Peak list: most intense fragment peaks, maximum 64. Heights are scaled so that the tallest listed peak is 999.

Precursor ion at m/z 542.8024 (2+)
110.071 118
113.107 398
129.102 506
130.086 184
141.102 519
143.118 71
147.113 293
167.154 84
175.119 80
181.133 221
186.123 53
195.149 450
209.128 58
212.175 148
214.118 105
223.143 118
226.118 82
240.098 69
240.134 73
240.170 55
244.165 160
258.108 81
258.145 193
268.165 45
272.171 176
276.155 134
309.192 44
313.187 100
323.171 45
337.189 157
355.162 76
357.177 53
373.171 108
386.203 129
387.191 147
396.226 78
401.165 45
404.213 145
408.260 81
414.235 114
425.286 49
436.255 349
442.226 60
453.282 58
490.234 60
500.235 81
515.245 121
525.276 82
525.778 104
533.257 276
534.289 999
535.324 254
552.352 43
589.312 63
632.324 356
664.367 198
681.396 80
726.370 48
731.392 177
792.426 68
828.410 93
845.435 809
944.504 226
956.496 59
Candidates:
1. KVQVPEEQK [65%]
2. KVQPVEEQK [25%]
Two adjacent residues could be the other way round.
Peak assignments under the best match: 129.102: y1-H2O; 130.086: y1-NH3; 147.113: y1; 258.145: y2-NH3; 268.165: b5-NH3²⁺; 386.203: y3-H2O; 387.191: y3-NH3; 404.213: y3; 515.245: y4-H2O; 533.257: y4; 534.289: precursor-NH3²⁺; 535.324: b5-NH3; 552.352: b5; 664.367: b6-NH3; 681.396: b6; 792.426: b7-H2O; 956.496: y8

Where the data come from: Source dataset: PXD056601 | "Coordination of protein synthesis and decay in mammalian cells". Source organism: Mus musculus. Peptides were generated by digestion with trypsin. Run on Orbitrap Exploris 480, fragmented with HCD.